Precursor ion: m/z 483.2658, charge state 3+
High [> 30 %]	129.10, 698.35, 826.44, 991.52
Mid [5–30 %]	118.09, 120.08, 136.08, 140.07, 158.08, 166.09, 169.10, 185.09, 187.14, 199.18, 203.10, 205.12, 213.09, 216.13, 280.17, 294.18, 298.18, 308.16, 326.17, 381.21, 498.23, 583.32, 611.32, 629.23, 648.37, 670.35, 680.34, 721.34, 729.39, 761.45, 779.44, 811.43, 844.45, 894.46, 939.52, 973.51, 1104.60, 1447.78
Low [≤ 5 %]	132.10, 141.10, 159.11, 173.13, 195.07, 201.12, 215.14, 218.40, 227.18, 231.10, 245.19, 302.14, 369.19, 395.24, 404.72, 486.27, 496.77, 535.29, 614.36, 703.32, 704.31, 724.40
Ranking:
1. ETILPDRELSKF (confidence 99%)
Chemical formula: C65H106N16O21
Calculated mass: 1446.7718 Da
Share of listed intensity explained: 41%
Bonds covered: 8 of 11
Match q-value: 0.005
Order not shown by the fragments: E1-T2, R7-L9
Peaks accounted for: 166.09 [y1+], 294.18 [y2+], 381.21 [y3+], 779.44 [y6+], 894.46 [y7+], 991.52 [y8+], 1104.60 [y9+], 231.10 [b2+], 973.51 [y8-H2O+], 213.09 [b2-H2O+], 326.17 [b3-H2O+], 203.10 [a2+], 1447.78 [precursor+], 369.19 [int. PDR], 486.27 [int. RELS], 498.23 [int. PDRE], 611.32 [int. PDREL], 698.35 [int. PDRELS], 120.08 [F immonium]

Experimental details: Material from Homo sapiens was analysed. A protease was not used on the sample before the peptides were measured. Acquisition instrument: orbitrap.